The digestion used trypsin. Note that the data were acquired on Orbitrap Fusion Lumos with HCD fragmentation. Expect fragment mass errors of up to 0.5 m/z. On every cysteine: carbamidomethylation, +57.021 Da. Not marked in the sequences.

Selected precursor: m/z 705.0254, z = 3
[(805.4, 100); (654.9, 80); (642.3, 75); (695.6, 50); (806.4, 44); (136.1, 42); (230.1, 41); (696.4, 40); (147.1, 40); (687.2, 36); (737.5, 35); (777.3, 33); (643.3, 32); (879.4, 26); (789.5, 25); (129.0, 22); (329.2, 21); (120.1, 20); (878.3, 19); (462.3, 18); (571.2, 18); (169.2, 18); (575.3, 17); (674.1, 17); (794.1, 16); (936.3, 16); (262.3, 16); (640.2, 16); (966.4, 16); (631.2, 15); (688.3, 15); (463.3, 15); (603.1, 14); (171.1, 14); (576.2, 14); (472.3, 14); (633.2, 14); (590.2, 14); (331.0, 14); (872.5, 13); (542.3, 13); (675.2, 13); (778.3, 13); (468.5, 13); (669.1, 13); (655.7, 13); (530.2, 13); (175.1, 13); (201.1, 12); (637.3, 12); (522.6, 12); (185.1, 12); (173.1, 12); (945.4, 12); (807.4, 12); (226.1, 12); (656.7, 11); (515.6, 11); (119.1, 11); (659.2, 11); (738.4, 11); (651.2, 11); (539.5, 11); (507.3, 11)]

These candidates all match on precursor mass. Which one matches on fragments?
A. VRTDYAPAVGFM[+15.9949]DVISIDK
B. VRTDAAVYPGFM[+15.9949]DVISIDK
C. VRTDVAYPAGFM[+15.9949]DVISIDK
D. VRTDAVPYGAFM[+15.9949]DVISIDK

C, VRTDVAYPAGFM[+15.9949]DVISIDK.

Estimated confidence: 99%
Labelled peaks: 805.4 = b7, 654.9 = y12 2+, 642.3 = b6, 806.4 = b7 isotope, 136.1 = immonium Y, 147.1 = y1, 777.3 = a7, 643.3 = b6 isotope, 879.4 = y16 2+, 789.5 = y7, 129.0 = y1-H2O or b2 2+, 329.2 = a3, 120.1 = immonium F, 462.3 = y4, 571.2 = b5 or y10 2+, 575.3 = y5, 936.3 = y8, 472.3 = b4, 542.3 = y9 2+